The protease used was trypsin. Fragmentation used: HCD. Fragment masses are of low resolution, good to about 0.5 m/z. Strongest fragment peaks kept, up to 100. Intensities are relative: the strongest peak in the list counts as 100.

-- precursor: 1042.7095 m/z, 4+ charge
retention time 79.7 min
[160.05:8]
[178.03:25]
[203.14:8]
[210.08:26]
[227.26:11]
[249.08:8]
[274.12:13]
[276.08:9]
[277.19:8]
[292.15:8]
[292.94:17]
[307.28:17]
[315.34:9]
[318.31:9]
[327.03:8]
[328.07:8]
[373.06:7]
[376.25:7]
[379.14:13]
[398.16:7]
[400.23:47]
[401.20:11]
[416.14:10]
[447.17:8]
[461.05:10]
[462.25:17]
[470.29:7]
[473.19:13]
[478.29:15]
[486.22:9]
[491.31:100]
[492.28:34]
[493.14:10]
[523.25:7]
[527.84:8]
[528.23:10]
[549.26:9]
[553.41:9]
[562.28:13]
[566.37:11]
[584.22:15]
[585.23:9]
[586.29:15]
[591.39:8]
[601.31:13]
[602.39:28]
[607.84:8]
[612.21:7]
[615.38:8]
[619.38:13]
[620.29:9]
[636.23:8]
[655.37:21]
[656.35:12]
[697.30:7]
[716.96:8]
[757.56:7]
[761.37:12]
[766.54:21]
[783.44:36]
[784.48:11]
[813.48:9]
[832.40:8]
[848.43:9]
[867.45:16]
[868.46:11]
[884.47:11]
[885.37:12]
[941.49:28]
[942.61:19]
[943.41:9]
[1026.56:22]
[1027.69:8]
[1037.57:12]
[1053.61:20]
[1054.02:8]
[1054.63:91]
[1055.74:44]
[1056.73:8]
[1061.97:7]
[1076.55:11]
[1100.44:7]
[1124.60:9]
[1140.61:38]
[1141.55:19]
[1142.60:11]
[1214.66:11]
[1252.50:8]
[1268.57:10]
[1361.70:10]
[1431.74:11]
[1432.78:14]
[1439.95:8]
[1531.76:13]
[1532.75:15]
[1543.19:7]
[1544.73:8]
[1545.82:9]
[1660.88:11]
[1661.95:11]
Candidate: (+57.02)-RADPSAQTGIC(+57.02)M(+15.99)AVEGDNC(+57.02)VFDGVIYQSGETFQPSC(+57.02)K
Assignment confidence: 70%
Precursor neutral mass: 4166.809 Da
Fragment assignments:
307.28: y2
491.31: y4
619.38: y5
867.45: y7
1053.61: y9
1140.61: y10
1268.57: y11
1431.74: y12
1544.73: y13
400.23: b3
584.22: b5
292.94: b5(2+)
655.37: b6
783.44: b7
884.47: b8
941.49: b9
1054.63: b10
1214.66: b11
607.84: b11(2+)
1361.70: b12
1432.78: b13
1531.76: b14
1660.88: b15
1054.02: b19(2+)
376.25: y3-H2O
601.31: y5-H2O
566.37: b5-H2O
1037.57: b10-NH3
1026.56: a10
766.54: b14(2+) or y6
401.20: b3 13C
492.28: y4 13C
784.48: b7 13C
942.61: b9 13C
1055.74: b10 13C
1141.55: y10 13C
1532.75: b14 13C
1545.82: y13 13C
1661.95: b15 13C